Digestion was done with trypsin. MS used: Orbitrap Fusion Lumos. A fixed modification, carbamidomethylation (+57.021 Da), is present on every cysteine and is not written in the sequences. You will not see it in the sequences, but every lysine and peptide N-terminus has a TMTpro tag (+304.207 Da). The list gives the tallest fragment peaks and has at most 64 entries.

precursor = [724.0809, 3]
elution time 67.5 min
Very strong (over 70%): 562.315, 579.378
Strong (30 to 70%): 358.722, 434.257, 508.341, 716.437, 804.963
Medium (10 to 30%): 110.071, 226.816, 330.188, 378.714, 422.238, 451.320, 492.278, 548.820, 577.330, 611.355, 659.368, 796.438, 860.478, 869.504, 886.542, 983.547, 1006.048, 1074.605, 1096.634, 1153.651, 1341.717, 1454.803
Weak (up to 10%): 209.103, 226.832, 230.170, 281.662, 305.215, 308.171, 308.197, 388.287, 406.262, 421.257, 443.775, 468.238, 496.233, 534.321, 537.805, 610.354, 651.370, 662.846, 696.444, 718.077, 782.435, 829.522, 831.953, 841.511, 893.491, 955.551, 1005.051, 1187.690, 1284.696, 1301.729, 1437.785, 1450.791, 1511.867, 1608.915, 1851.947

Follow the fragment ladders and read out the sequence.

Precursor: m/z 724.0809; charge: 3+; neutral mass: 2169.221 Da.

Series: y; read from: C-terminus; start: water plus a proton (19.018):
y1 451.320: +432.302 = K(+304.21)
y2 508.341: +57.021 = G
y3 579.378: +71.037 = A
y4 716.437: +137.059 = H
y5 829.522: +113.085 = L/I
y6 886.542: +57.020 = G
y8 1074.605: +188.063 = maybe G + M, or S + T; order not shown
y9 1187.690: +113.085 = L/I
y10 1301.729: +114.039 = N
y12 1511.867: +210.138 = maybe L/I + P; order not shown
y13 1608.915: +97.048 = P
Interval from the last y ion to the full peptide (MH+): 561.31 = maybe A + W, or E + Q, after taking off the terminal +304.21; order not shown

Start at 1.007 (a proton) and follow the b series from the N-terminus:
b1 434.257: +433.250 = E with the terminal +304.21
b2 562.315: +128.058 = Q
b3 659.368: +97.053 = P
b5 869.504: +210.136 = maybe L/I + P; order not shown
b6 983.547: +114.043 = N
b7 1096.634: +113.087 = L/I
b8 1153.651: +57.017 = G
b9 1284.696: +131.045 = M
b10 1341.717: +57.021 = G
b11 1454.803: +113.086 = L/I

Result: EQP{210.136}NLGMGLHAGK, incomplete where a mass is shown. Each L may be isoleucine.

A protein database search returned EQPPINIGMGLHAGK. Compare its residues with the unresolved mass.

The gap of 210.136 is PI, calculated 210.137.
Whole peptide: calculated 2169.223 Da, measured 2169.221.

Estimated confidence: 0.99
What each peak is: 451.320 y1; 508.341 y2; 579.378 y3; 716.437 y4; 358.722 y4++; 829.522 y5; 886.542 y6; 443.775 y6++; 1074.605 y8; 537.805 y8++; 1187.690 y9; 1301.729 y10; 651.370 y10++; 1511.867 y12; 1608.915 y13; 804.963 y13++; 434.257 b1; 562.315 b2; 659.368 b3; 869.504 b5; 983.547 b6; 1096.634 b7; 1153.651 b8; 1284.696 b9; 1341.717 b10; 1454.803 b11; 796.438 b12++; 831.953 b13++; 1437.785 b11-NH3; 406.262 a1; 534.321 a2; 841.511 a5; 955.551 a6; 718.077 parent-H2O+++; 209.103 internal HA; 308.171 internal GLH; 308.197 internal PPI; 422.238 internal PPIN; 110.071 imm. H; 305.215 intact tag